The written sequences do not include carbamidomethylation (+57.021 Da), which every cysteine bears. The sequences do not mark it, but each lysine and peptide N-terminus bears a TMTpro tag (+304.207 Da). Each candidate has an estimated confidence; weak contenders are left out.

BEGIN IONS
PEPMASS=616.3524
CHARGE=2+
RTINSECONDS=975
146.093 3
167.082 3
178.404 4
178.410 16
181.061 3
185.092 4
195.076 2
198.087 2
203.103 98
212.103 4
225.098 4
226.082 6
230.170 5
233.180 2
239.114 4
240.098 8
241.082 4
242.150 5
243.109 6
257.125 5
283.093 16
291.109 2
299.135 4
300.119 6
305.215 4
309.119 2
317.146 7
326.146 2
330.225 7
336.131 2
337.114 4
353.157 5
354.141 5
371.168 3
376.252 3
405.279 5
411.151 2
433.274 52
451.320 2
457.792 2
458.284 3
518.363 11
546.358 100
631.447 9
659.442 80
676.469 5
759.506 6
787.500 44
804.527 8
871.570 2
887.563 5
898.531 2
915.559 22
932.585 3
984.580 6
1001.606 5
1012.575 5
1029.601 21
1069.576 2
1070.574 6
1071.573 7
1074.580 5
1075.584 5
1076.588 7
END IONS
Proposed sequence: QIIQQNPS (confidence 99%)
Mods: only the fixed ones | Formula: C47[13C]7H91N13[15N]2O17 | Intensity explained: 74% | Backbone bonds with an ion: 6 of 7 | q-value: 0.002 | Protein: UV excision repair protein RAD23 homolog B (RAD23B, P54727) | Position in protein: 290-297 | Taxon: Homo sapiens | Measured neutral mass: 1230.690 Da
Ions assigned: 185.09 y2-H2O, 203.10 y2, 212.10 int NP, 242.15 int IQ, 243.11 int QN, 257.13 int QQ, 299.14 y3-H2O, 300.12 y3-NH3, 305.22 whole tag, 317.15 y3, 371.17 int QQN, 405.28 a1, 433.27 b1, 518.36 a2, 546.36 b2, 631.45 a3, 659.44 b3, 759.51 a4, 787.50 b4, 887.56 a5, 898.53 b5-NH3, 915.56 b5, 1001.61 a6, 1012.58 b6-NH3, 1029.60 b6

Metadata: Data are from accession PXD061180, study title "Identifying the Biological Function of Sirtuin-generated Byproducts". Organism(s): Homo sapiens. Recorded for this sample: strain: HCT116; material: cell lysate; extract: soluble fraction after 48-58 °C heat gradient; multiplexed treatments: water control, O-acetyl-ADP-ribose, ADP-ribose, nicotinamide, NAD, AMP (1 mM each). Protease for the digest: trypsin. Setup: Orbitrap Fusion Lumos, HCD.